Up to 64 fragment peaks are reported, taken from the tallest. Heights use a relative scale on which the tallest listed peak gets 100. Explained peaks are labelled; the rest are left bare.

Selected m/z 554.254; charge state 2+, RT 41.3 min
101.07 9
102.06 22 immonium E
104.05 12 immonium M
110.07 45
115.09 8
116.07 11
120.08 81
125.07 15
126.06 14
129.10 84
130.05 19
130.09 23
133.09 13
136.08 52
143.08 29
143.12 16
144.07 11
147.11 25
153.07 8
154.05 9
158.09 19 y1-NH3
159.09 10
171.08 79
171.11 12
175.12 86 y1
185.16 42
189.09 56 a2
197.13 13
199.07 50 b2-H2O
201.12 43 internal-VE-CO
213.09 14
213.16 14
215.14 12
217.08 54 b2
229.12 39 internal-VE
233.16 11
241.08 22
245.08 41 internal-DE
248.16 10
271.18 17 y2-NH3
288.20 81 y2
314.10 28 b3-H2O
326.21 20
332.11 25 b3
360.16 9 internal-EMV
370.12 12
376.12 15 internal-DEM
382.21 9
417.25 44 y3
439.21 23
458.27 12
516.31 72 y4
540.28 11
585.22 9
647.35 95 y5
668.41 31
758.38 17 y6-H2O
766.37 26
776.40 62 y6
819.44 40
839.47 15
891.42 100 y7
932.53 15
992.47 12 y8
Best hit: N(deam)TDEMVELR
Match probability: 99%
Modified residues: deamidation on N1
Explained intensity: 52%
Bonds covered: 8 of 8
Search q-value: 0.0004
Order not fixed by the main ion series: none

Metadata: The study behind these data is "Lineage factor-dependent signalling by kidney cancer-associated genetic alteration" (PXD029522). Organism(s): Homo sapiens. Conditions of this sample: material: cells; health: clear cell renal cell carcinoma; treatment: anti-HIF2A pull-down. The digest was prepared with trypsin. Precursors were fragmented using HCD; instrument: Q Exactive.